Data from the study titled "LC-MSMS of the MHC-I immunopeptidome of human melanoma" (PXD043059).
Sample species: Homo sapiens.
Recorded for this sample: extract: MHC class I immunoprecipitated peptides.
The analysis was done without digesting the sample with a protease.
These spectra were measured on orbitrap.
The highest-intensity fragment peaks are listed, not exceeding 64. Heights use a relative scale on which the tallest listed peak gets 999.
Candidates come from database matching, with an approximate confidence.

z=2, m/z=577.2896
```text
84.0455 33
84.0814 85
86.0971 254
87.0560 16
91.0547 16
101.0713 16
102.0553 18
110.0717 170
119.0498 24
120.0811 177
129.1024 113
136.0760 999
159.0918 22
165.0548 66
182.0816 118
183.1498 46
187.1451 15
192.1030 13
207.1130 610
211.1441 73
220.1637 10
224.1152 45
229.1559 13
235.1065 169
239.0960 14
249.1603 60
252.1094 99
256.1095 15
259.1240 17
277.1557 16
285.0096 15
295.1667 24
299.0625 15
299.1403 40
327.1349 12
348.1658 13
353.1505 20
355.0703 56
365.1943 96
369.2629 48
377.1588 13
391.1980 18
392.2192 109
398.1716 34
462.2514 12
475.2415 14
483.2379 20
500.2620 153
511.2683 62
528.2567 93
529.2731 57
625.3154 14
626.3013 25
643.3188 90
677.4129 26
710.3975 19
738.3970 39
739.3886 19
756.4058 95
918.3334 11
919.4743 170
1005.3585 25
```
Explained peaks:
y1 182.0816
y2 295.1667
y3 392.2192
y4 529.2731
y5 643.3188
y6 756.4058
y7 919.4743
b2 235.1065
b3 398.1716
y2-18 277.1557
y4-18 511.2683
y5-17 626.3013
y6-17 739.3886
a2 207.1130
internal-PL-28 183.1498
internal-PL 211.1441
internal-NH-28 224.1152
internal-NH 252.1094
internal-YY-28 299.1403
internal-YY 327.1349
internal-INH 365.1943
internal-YIN 391.1980
internal-YINH 528.2567
immonium L/I 86.0971
immonium N 87.0560
immonium H 110.0717
immonium Y 136.0760
Candidate peptides:
1. AYYINHPLY [confident, 99%]
Chemical formula: C57H76N12O14 | Calculated mass: 1152.5604 Da | Precursor mass error: +3.7 ppm | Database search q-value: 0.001 | Neutral mass: 1152.565 Da | Residues the ladder does not order: A1-Y2